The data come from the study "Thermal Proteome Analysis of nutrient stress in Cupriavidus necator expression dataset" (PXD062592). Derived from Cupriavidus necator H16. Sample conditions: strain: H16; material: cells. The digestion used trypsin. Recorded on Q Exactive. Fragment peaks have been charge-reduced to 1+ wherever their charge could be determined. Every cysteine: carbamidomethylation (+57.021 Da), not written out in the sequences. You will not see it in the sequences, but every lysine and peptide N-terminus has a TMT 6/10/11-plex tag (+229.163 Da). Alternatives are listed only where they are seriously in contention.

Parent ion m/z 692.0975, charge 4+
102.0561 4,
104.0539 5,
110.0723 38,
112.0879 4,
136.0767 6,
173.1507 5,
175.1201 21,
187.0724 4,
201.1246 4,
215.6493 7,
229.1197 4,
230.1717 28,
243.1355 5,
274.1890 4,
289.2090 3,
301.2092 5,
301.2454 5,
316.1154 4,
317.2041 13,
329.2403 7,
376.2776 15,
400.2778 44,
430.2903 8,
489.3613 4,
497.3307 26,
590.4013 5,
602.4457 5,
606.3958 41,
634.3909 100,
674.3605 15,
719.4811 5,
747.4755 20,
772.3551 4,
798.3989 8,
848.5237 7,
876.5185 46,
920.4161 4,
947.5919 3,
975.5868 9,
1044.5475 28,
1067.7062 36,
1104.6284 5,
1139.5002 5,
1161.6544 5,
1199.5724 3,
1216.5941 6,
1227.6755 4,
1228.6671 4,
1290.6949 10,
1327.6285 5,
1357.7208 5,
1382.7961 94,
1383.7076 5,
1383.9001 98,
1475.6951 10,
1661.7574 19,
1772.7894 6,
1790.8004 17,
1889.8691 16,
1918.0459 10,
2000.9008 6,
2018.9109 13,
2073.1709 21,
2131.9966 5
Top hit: VAPHLEVEGEMQGDAALDEDVRR - firm, 99%
Error: -1.6 ppm | Bond coverage: 15 of 22 | Observed mass: 2764.361 Da
Peak assignments: 634.39 [b4], 876.52 [b6], 400.28 [b2], 606.40 [a4], 110.07 [imm. H], 1044.55 [y9], 230.17 [intact tag], 497.33 [b3], 175.12 [y1], 747.48 [b5], 1661.76 [y15], 1790.80 [y16], 1889.87 [y17], 674.36 [y5], 2018.91 [y18], 1290.69 [b10], 1475.70 [y13], 975.59 [b7], 430.29 [y3], 848.52 [a6], 329.24 [b1], 215.65 [y3++], 1772.79 [y16-H2O], 1216.59 [y11], 2000.90 [y18-H2O], 243.14 [int(LE)], 1327.63 [y12-NH3], 1161.65 [b9], 301.25 [a1], 104.05 [imm. M], 719.48 [a5], 2132.00 [y19], 1104.63 [b8], 772.36 [y6-NH3], 201.12 [int(EV-CO)], 316.12 [int(EGE)], 112.09 [imm. R-NH3], 187.07 [int(EG)], 229.12 [int(EV)], 102.06 [imm. E], 947.59 [a7], 1199.57 [y11-NH3]